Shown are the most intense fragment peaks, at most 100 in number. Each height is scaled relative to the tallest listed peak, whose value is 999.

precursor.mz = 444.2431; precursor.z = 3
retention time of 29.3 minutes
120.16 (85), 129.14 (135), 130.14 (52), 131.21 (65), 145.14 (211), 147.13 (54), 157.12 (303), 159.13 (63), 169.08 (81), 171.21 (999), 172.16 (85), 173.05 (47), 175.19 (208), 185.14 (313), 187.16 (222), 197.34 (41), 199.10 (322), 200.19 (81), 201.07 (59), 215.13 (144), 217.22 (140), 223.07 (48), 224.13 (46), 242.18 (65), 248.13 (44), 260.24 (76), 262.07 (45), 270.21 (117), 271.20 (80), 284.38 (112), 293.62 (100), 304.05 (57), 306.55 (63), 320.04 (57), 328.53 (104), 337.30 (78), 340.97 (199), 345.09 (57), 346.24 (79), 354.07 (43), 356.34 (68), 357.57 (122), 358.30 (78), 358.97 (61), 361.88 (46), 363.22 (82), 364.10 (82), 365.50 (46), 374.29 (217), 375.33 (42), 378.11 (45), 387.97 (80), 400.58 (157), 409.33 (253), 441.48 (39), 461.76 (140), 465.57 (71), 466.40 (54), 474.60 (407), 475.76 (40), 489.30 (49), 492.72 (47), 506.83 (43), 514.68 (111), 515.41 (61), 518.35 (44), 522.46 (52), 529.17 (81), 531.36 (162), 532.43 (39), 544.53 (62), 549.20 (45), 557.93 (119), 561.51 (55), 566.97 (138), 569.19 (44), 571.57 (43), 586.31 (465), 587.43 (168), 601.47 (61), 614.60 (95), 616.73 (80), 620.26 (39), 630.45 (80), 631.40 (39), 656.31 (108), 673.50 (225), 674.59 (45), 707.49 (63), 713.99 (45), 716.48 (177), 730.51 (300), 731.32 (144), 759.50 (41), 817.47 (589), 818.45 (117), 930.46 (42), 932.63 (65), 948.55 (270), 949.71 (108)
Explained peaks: {"175.19": "y1+ +R", "374.29": "y3+ +KA", "489.30": "y4+ +D", "586.31": "y5+ +P", "673.50": "y6+ +S", "337.30": "y6++", "730.51": "y7+ +G", "817.47": "y8+ +S", "409.33": "y8++", "948.55": "y9+ +M", "474.60": "y9++", "531.36": "y10++ +L", "566.97": "y11++ +A", "616.73": "y12++ +V", "199.10": "b2+ +VV", "270.21": "b3+ +A", "601.47": "b6+ +LMS", "157.12": "y1-H2O+", "171.21": "a2+", "375.33": "y3+ isotope", "587.43": "y5+ isotope", "674.59": "y6+ isotope", "731.32": "y7+ isotope", "818.45": "y8+ isotope", "949.71": "y9+ isotope"}
Likeliest peptide: VVALMSGSPDKAR
Certainty: near certain
Mods: none
Error: +0.0 ppm
Intensity explained: 49%
Precursor neutral mass: 1329.707 Da
Order taken from the database: K11-A12

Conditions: Organism(s): Methylorubrum extorquens PA1. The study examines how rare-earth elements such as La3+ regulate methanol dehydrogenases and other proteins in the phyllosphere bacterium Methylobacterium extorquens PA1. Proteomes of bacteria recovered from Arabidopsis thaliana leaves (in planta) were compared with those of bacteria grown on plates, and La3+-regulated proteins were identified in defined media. Sample conditions: strain: PA1; material: bacterial cells; setting: in planta (Arabidopsis thaliana phyllosphere). The protease used was trypsin. Fragment spectra were generated by HCD and measured on Orbitrap Fusion. Fragments were measured at unit resolution, so match them within 0.5 m/z.